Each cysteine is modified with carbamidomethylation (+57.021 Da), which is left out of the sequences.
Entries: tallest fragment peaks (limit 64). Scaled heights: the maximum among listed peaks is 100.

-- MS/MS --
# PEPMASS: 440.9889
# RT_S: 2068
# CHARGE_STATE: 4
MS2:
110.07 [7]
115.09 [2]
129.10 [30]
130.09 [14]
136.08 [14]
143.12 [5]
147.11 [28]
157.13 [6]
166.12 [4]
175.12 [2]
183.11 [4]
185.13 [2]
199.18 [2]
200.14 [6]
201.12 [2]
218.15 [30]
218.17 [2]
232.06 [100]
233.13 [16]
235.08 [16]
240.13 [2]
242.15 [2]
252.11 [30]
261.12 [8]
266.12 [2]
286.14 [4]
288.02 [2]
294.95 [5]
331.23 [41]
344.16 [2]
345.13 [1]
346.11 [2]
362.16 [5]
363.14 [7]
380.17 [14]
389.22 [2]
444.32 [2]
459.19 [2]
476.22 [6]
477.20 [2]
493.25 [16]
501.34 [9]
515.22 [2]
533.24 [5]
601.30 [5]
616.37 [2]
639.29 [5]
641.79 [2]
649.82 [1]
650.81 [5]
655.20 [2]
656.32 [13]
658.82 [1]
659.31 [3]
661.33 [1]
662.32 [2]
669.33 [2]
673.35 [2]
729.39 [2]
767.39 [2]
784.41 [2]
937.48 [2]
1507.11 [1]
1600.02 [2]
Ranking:
* NHQLYKPYTN(deam)GIIAK: high, 99%
Molecular formula: C81H125N21O23
Theoretical neutral mass: 1759.9257 Da
Precursor mass error: +0.4 ppm
Organism: Homo sapiens
Measured neutral mass: 1759.926 Da
Peak assignments:
110.07 H immonium
129.10 y1-18
130.09 y1-17
136.08 Y immonium
147.11 y1
157.13 internal IA-28
166.12 y3^2+
185.13 internal IA
200.14 y2-18
201.12 y2-17
218.15 y2
233.13 internal PY-28
235.08 b2-17
242.15 internal QL
252.11 b2
261.12 internal PY
266.12 internal HQ
286.14 internal N(deam)GI
331.23 y3
362.16 b3-18
363.14 b3-17
380.17 b3
389.22 internal YKP
444.32 y4
476.22 b4-17
477.20 internal PYTN(deam)
493.25 b4
501.34 y5
616.37 y6
639.29 b5-17
656.32 b5
659.31 b11^2+
767.39 b6-17
784.41 b6

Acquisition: Sample origin: Homo sapiens. Digestion was done with trypsin. Ion dissociation was performed by HCD.